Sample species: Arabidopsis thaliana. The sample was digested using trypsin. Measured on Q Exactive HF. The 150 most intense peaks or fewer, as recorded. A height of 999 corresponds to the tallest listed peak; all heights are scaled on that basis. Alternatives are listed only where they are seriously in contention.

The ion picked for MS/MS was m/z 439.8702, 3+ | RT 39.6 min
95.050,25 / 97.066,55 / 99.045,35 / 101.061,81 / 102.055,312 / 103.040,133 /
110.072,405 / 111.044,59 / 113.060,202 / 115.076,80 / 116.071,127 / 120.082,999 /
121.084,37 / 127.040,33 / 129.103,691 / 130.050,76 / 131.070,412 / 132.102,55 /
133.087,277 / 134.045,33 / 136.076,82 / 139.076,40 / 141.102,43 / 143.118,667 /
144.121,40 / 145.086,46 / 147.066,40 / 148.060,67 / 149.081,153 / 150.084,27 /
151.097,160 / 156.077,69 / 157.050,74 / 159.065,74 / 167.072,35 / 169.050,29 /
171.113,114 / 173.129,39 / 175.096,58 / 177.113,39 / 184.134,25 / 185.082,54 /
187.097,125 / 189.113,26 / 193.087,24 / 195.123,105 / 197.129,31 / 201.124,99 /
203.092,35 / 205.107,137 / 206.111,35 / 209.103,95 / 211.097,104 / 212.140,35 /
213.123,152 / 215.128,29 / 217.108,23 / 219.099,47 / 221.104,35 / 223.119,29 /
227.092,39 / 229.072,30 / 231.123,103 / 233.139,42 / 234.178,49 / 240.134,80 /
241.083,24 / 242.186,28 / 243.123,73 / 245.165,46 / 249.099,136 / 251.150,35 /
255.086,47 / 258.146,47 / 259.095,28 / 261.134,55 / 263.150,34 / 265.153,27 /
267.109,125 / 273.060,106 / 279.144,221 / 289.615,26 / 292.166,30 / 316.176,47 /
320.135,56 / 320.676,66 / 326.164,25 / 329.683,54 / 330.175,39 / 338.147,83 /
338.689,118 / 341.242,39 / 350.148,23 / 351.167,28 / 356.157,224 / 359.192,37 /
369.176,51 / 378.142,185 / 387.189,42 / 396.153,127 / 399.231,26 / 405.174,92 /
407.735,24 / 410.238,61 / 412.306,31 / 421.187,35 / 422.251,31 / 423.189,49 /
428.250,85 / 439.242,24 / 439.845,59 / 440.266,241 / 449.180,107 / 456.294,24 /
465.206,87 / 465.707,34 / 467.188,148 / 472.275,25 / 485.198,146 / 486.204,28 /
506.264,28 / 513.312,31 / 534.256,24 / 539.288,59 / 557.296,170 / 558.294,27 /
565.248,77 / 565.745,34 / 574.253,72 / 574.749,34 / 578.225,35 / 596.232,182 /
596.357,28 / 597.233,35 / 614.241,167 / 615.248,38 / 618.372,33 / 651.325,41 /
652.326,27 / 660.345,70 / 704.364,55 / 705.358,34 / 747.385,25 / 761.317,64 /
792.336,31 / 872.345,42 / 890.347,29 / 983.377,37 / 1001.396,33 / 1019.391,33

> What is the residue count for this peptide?
11 residues.

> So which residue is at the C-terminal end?
Glutamate, written E.

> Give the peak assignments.
148.060 [y1], 219.099 [y2], 356.157 [y3], 485.198 [y4], 614.241 [y5], 761.317 [y6], 890.347 [y7], 1019.391 [y8], 574.253 [y9 2+], 171.113 [b2], 428.250 [b4], 557.296 [b5], 704.364 [b6], 130.050 [y1-H2O], 338.147 [y3-H2O], 467.188 [y4-H2O], 596.232 [y5-H2O], 872.345 [y7-H2O], 1001.396 [y8-H2O], 565.248 [y9-H2O 2+], 141.102 [b3-H2O 2+], 410.238 [b4-H2O], 539.288 [b5-H2O], 143.118 [a2], 369.176 [internal KEE-H2O], 378.142 [internal EEH-H2O], 387.189 [internal KEE], 396.153 [internal EEH], 534.256 [internal KEEF], 102.055 [E immonium], 110.072 [H immonium], 120.082 [F immonium], 121.084 [F immonium 13C], 144.121 [a2 13C], 486.204 [y4 13C], 558.294 [b5 13C], 565.745 [y9-H2O 2+ 13C], 597.233 [y5-H2O 13C], 615.248 [y5 13C]

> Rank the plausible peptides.
GLKEEFEEHAE, 0.99

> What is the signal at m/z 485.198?
Peak m/z 485.198 -> y4: the last 4 residues (EHAE), charge 1+.